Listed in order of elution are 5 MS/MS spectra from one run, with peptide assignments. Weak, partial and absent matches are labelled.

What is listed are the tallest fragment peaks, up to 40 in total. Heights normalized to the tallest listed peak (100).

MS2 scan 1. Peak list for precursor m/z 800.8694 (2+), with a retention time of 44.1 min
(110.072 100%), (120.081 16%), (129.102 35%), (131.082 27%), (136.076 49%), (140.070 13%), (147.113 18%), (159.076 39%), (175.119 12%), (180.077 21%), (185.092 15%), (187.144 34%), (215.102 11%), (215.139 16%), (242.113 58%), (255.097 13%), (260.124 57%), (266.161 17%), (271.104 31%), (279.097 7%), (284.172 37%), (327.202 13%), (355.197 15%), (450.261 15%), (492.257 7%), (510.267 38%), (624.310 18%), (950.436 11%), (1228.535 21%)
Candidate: unidentified

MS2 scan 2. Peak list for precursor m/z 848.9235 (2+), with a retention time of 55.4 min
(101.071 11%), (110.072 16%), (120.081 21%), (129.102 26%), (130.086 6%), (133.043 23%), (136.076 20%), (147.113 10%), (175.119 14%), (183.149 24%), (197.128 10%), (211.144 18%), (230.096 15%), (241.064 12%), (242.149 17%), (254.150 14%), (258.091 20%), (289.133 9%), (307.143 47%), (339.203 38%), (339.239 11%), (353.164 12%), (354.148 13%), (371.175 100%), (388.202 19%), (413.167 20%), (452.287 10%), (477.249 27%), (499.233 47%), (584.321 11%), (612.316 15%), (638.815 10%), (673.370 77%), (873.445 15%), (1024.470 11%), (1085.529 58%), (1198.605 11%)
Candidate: C(cam)PLQLPDAEPVGIC(cam)K
Certainty: 99%
Next best: n/a
Ion assignments:
- Imm-Q, 101.071
- y1-H2O, 129.102
- y1-NH3, 130.086
- a1, 133.043
- y1, 147.113
- PL-CO internal, 183.149
- PV internal, 197.128
- PL internal, 211.144
- a2, 230.096
- LQ internal, 242.149
- PVG internal, 254.150
- b2, 258.091
- y2-H2O, 289.133
- y2, 307.143
- PLQ internal, 339.203
- b3-H2O, 353.164
- b3, 371.175
- PDAE internal, 413.167
- PLQL internal, 452.287
- y4, 477.249
- b4, 499.233
- a5, 584.321
- b5, 612.316
- y6, 673.370
- y8, 873.445
- b9, 1024.470
- y10, 1085.529
- y11, 1198.605

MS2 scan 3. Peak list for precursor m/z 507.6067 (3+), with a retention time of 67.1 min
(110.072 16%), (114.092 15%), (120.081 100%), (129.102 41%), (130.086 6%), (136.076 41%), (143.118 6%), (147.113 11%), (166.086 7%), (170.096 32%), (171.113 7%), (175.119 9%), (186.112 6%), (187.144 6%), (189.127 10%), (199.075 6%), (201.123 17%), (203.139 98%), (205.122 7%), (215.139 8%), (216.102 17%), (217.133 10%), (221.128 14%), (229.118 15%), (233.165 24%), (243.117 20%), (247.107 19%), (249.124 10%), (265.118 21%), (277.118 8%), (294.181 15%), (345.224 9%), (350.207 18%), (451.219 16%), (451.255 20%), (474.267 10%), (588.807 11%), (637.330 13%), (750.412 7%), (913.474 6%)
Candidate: no confident match

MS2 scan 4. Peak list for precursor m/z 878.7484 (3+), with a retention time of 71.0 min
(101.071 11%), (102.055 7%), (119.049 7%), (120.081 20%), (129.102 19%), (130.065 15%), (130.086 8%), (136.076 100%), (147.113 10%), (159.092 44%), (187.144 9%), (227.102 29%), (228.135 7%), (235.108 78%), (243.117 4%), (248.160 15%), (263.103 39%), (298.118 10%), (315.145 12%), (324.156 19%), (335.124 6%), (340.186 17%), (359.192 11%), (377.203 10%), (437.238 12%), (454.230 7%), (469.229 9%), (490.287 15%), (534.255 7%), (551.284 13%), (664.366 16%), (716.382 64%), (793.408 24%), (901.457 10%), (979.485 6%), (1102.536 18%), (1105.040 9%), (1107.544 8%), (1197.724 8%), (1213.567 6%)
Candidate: DFYPPEINIEWQSNGQPELETK
Certainty: 90%
Next best: n/a
Ion assignments:
- Imm-Q, 101.071
- Imm-E, 102.055
- Imm-F, 120.081
- y1-H2O, 129.102
- y1-NH3, 130.086
- Imm-Y, 136.076
- y1, 147.113
- Imm-W, 159.092
- PE internal, 227.102
- IN internal, 228.135
- a2, 235.108
- y2, 248.160
- b2, 263.103
- WQ internal, 315.145
- PPE internal, 324.156
- PEI internal, 340.186
- y3-H2O, 359.192
- y3, 377.203
- PPEI internal, 437.238
- PEIN internal, 454.230
- PELE internal, 469.229
- y4, 490.287
- PPEIN internal, 551.284
- PPEINI internal, 664.366
- y6, 716.382
- y8, 901.457
- y10, 1102.536
- y19(2+), 1105.040
- y11-NH3, 1213.567

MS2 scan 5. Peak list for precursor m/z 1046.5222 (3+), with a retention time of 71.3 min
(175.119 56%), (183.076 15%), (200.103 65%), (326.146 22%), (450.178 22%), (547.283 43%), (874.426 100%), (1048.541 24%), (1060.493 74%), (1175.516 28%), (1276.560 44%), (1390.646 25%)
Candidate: AQGSLPEVSNHASILIMLTDGEPTEGVTDR
Certainty: 60%
Next best: something unlisted [40%]
Ion assignments:
- y1, 175.119
- b2-NH3, 183.076
- b2, 200.103
- b4-H2O, 326.146
- y5, 547.283
- y8, 874.426
- y10, 1060.493
- y11, 1175.516
- y12, 1276.560

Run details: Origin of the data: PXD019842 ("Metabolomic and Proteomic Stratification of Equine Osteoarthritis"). The sample comes from Equus caballus. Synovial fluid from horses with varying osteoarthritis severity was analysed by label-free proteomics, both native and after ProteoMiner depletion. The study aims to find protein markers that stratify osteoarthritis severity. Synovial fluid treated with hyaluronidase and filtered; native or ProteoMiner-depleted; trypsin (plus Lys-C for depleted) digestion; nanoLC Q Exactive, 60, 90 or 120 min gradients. Recorded for this sample: material: synovial fluid; extract: ProteoMiner depleted. Digestion protease: trypsin. Analysis was carried out on Q Exactive.